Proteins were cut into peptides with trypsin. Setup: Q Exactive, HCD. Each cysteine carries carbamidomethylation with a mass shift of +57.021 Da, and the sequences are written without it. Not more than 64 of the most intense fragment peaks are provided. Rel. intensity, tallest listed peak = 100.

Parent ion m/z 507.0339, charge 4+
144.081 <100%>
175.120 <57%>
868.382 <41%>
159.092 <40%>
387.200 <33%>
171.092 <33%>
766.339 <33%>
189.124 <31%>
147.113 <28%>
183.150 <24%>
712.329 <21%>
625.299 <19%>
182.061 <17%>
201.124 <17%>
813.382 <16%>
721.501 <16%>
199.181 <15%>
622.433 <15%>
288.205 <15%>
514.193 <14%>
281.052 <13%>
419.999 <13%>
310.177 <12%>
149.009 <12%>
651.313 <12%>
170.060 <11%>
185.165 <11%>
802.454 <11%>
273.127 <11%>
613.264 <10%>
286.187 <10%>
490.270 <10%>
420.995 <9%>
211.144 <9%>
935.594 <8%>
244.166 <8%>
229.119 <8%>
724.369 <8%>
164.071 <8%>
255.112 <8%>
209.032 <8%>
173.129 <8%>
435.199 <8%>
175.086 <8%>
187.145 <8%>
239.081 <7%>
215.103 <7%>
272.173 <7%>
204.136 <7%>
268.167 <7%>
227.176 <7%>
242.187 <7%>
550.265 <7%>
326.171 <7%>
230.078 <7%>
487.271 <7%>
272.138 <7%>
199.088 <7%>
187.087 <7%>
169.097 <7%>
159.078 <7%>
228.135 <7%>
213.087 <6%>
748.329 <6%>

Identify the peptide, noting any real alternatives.
LLKPAVVVDNPLDTYPDR
How sure: 99%
Competing matches: none

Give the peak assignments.
| m/z | ion |
|---|---|
| 175.120 | y1 |
| 387.200 | y3 |
| 550.265 | y4 |
| 651.313 | y5 |
| 766.339 | y6 |
| 227.176 | b2 |
| 622.433 | b6 |
| 721.501 | b7 |
| 935.594 | b9 |
| 272.138 | y2-H2O |
| 748.329 | y6-H2O |
| 199.181 | a2 |
| 268.167 | PAV internal |
| 326.171 | PLD internal |

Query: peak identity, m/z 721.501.
The signal at m/z 721.501 is annotated b7: the first 7 residues (LLKPAVV), charge 1+.

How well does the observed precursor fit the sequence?
Calc. m/z 507.0308, error +6.0 ppm.

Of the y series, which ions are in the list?
y1, y3, y4, y5 and y6.

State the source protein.
Nitrite oxidoreductase subunit A (narG, Q1PZD8, Kuenenia stuttgartiensis), residues 30 to 47.